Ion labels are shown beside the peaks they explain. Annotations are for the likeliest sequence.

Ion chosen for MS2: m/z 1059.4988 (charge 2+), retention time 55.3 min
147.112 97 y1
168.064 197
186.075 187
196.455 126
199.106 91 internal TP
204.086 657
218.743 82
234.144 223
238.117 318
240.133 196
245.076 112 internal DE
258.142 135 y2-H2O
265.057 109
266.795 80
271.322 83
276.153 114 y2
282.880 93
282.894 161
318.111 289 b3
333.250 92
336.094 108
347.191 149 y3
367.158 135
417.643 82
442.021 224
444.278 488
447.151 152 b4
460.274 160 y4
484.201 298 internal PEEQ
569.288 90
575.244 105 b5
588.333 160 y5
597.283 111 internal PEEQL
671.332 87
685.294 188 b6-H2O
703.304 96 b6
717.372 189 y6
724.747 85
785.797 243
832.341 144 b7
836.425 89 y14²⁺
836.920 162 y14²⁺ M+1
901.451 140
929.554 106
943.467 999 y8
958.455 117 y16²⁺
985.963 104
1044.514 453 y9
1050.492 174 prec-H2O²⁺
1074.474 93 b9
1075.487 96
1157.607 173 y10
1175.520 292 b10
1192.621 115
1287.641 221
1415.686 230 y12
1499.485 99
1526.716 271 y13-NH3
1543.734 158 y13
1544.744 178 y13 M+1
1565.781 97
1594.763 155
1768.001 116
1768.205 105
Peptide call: AMDEKQEELTPEEQLAEK 99%
Elemental formula: C88H144N22O36S
Monoisotopic mass: 2116.9834 Da
Share of listed intensity explained: 52%
Taxon: Sparus aurata
Observed mass: 2116.983 Da
Order taken from the database: A1-M2, P11-E12

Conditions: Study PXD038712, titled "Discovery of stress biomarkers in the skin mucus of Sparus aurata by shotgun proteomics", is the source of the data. The sample originates from Sparus aurata. The peptides come from proteins digested with trypsin. For these measurements the instrument was Q Exactive.